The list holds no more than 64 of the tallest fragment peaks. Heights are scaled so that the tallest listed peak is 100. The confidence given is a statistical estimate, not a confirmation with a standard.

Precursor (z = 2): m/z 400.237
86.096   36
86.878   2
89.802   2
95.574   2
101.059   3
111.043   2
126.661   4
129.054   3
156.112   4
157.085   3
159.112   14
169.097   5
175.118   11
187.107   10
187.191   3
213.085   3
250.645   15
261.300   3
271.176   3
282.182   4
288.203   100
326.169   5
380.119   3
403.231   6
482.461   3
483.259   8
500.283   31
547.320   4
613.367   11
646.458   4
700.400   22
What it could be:
  VSLPDLR (confidence 50%)
  VSLPDIR (confidence 50%)
The sequence fits with Ile and with Leu.
Measured neutral mass: 798.459 Da
Peak labels (first sequence):
86.10 → imm. L/I
159.11 → a2
169.10 → b2-H2O
175.12 → y1
187.11 → b2
213.09 → PD internal
250.65 → y4++
271.18 → y2-NH3
282.18 → b3-H2O
288.20 → y2
326.17 → LPD internal
403.23 → y3
483.26 → y4-NH3
500.28 → y4
613.37 → y5
700.40 → y6

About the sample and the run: The sample derives from Mytilus edulis. Peptides were generated by digestion with trypsin. Acquisition instrument: Orbitrap Fusion.